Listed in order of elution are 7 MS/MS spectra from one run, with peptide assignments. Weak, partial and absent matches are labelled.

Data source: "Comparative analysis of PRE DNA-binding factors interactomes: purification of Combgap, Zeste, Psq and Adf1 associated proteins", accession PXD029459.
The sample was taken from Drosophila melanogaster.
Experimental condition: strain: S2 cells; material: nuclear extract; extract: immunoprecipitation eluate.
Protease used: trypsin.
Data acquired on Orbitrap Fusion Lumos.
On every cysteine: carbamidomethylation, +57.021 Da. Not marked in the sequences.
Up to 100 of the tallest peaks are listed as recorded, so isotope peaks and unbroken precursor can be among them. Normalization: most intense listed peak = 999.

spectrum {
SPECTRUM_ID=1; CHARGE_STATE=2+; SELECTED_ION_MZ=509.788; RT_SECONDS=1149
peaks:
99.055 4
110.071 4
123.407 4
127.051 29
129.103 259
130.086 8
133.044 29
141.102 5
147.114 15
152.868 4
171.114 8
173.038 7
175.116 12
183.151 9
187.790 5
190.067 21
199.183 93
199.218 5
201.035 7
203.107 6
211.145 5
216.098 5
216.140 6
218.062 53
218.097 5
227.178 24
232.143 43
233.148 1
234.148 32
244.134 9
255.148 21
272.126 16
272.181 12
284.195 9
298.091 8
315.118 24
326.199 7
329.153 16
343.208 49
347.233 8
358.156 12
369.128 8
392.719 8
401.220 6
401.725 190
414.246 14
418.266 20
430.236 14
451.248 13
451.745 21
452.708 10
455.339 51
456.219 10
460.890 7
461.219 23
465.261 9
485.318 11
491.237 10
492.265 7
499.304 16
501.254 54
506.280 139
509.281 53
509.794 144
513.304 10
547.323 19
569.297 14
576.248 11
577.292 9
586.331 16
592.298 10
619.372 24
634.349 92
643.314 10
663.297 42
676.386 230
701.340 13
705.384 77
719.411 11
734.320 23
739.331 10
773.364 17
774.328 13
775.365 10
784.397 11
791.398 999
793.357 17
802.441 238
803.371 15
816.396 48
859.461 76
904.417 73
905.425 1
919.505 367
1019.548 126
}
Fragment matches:
- y(1), 175.116
- y(3), 343.208
- y(4), 506.280
- y(6), 676.386
- y(7), 791.398
- y(8), 919.505
- b(5), 513.304
- y(2)-NH3, 255.148
- y(8)-H2O^2+, 451.248
- y(8)-NH3^2+, 451.745
- b(2)-NH3, 211.145
- internal GI, 171.114
Sequences that fit:
1. VKDGIYAPR	0.95
Monoisotopic mass: 1017.5607 Da; Share of listed intensity explained: 43%; Neutral mass: 1017.561 Da; Residues the ladder does not order: G4-I5, A7-P8

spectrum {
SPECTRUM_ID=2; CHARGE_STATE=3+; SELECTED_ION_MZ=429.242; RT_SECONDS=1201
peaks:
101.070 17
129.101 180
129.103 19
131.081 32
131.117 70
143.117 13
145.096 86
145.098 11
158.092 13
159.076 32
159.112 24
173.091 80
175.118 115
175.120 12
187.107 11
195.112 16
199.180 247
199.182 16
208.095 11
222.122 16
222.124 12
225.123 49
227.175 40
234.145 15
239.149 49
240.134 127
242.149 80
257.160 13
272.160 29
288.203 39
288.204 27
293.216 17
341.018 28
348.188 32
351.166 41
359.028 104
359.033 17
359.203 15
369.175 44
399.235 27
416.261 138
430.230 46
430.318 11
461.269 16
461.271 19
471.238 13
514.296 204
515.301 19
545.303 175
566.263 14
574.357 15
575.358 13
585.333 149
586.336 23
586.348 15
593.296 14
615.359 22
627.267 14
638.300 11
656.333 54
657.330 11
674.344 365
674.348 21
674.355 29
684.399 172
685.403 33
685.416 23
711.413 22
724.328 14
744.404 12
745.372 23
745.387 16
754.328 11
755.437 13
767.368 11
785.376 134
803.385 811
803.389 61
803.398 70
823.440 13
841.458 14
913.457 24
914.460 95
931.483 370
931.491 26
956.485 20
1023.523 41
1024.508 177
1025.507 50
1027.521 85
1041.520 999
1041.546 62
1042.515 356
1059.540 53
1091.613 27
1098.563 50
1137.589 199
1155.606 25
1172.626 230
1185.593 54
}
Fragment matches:
- y(1), 175.118
- y(2), 288.203
- y(3), 416.261
- y(4), 545.303
- y(5), 674.348
- y(6), 803.389
- y(7), 931.483
- y(8), 1059.540
- y(9), 1172.626
- b(2), 227.175
- y(1)-NH3, 158.092
- y(3)-NH3, 399.235
- y(5)-H2O, 656.333
- y(6)-H2O, 785.376
- y(7)-NH3, 914.460
- y(9)-NH3, 1155.606
- a(2), 199.180
- internal LQ, 242.149
- internal QK, 257.160
- Imm-Q, 101.070
Sequences that fit:
1. ILQKEEEQLR	0.99
Monoisotopic mass: 1284.7038 Da; Share of listed intensity explained: 26%; Neutral mass: 1284.704 Da; Residues the ladder does not order: none
Probably co-isolated: VSAADEHIINSK, 3+, precursor 428.56. Ions: b(2) 187.107, y(2) 234.145, y(3) 348.188, y(4) 461.271, y(5) 574.357, y(6) 711.413

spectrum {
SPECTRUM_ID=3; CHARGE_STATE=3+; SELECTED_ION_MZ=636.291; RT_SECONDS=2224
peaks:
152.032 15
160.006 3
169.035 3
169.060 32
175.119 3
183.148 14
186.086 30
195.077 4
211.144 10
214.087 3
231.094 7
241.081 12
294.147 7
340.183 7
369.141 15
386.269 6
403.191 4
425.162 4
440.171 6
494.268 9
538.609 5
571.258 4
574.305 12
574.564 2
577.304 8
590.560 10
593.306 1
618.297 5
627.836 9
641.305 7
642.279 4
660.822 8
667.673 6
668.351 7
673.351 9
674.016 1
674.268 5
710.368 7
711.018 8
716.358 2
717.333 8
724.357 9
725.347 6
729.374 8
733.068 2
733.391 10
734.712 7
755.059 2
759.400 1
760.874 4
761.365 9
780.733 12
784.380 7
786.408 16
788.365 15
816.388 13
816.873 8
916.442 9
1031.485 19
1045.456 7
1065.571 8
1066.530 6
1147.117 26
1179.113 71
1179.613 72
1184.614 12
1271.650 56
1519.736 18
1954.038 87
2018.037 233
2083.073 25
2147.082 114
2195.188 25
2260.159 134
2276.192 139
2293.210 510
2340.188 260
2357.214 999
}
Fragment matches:
- y(2), 294.147
- y(4), 494.268
- y(5), 641.305
- y(6), 788.365
- y(7), 916.442
- y(8), 1045.456
- y(10)^2+, 660.822
- y(11)^2+, 725.347
- y(12)^2+, 760.874
- y(5)-CH4SO, 577.304
- y(13)-NH3^2+, 816.388
- b(2)-H2O, 241.081
- b(3)-H2O, 369.141
- b(4)-H2O, 440.171
- a(2), 231.094
Sequences that fit:
1. EEQAEKFEQFM(ox)SLM(ox)K	0.60
Neutral mass: 1905.851 Da

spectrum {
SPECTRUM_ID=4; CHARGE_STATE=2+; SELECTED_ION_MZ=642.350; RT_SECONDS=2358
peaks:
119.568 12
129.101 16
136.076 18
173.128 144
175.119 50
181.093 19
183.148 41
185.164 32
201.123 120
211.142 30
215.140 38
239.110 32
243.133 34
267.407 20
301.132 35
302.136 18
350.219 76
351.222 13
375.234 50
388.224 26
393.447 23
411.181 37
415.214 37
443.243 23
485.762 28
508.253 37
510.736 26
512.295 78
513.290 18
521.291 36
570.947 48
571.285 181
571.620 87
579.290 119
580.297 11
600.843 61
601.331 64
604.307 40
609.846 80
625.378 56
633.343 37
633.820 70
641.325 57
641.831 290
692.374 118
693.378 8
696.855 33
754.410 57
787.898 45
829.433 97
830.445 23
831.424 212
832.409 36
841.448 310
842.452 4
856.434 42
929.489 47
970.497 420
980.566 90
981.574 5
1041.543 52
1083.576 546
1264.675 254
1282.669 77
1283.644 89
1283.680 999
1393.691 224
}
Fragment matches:
- y(1), 175.119
- y(3), 375.234
- y(4), 512.295
- y(5), 625.378
- y(6), 754.410
- y(7), 841.448
- y(8), 970.497
- y(9), 1083.576
- b(2), 201.123
- b(4), 443.243
- a(2), 173.128
- prec-H2O^2+, 633.343
- y(7) isotope, 842.452
Sequences that fit:
1. SLLESELHTVR	0.99
Monoisotopic mass: 1282.6881 Da; Share of listed intensity explained: 31%; Neutral mass: 1282.685 Da; Residues the ladder does not order: S1-L2, T9-V10

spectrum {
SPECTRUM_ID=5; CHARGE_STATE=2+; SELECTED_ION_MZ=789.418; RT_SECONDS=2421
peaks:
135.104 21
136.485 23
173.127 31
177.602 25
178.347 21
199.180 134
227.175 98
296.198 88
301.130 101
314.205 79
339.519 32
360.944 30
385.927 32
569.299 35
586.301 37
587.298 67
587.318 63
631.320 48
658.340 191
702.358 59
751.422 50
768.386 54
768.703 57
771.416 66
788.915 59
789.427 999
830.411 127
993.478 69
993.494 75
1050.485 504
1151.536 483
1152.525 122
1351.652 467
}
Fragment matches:
- y(6), 631.320
- y(7), 702.358
- y(8), 830.411
- y(9), 993.478
- y(10), 1050.485
- y(11), 1151.536
- y(13), 1351.652
- b(2), 227.175
- b(3), 314.205
- b(3)-H2O, 296.198
- a(2), 199.180
Sequences that fit:
1. IISITGYQANAEAAR	0.99
Monoisotopic mass: 1576.8209 Da; Share of listed intensity explained: 50%; Neutral mass: 1576.821 Da; Residues the ladder does not order: N10-R15

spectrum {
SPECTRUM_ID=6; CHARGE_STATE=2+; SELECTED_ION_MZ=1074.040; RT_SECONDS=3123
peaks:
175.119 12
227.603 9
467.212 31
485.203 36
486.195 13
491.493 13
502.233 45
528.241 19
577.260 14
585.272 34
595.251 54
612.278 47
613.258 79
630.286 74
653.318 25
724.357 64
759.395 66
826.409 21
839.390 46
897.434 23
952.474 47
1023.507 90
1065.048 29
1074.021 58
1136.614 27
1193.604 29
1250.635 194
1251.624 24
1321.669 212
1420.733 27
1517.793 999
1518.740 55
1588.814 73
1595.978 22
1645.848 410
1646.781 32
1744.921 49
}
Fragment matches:
- y(1), 175.119
- y(5), 653.318
- y(6), 724.357
- y(7), 839.390
- y(8), 952.474
- y(9), 1023.507
- y(10), 1136.614
- y(11), 1193.604
- y(12), 1250.635
- y(13), 1321.669
- y(14), 1420.733
- y(15), 1517.793
- y(15)^2+, 759.395
- y(16), 1588.814
- y(17), 1645.848
- y(18), 1744.921
- b(6), 502.233
- b(8), 630.286
- b(10), 826.409
- b(11), 897.434
- b(6)-NH3, 485.203
- b(8)-H2O, 612.278
- b(8)-NH3, 613.258
- prec-H2O^2+, 1065.048
Sequences that fit:
1. GSSGNVGAPVAGGIALDASVYER	0.99
Monoisotopic mass: 2146.0655 Da; Share of listed intensity explained: 88%; Neutral mass: 2146.065 Da; Residues the ladder does not order: G1-N5, S19-E22

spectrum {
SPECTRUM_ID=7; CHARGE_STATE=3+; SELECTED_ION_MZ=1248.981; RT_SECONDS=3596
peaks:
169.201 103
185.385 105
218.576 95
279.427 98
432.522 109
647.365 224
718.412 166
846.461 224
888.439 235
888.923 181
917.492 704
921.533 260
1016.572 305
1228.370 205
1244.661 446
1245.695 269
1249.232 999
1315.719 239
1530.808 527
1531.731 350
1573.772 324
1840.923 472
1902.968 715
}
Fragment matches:
- y(7), 647.365
- y(8), 718.412
- y(9), 846.461
- y(10), 917.492
- y(11), 1016.572
- y(13), 1244.661
- y(14), 1315.719
- y(16), 1530.808
- b(16)^2+, 888.439
Sequences that fit:
1. APSQSQPM(ox)QVLHINLDQPTISQADLVAQAGGSLSVK	0.90
Monoisotopic mass: 3743.9152 Da; Share of listed intensity explained: 42%; Neutral mass: 3743.921 Da; Residues the ladder does not order: A1-D16, Q17-I20, S21-Q22, D24-L25, G30-K36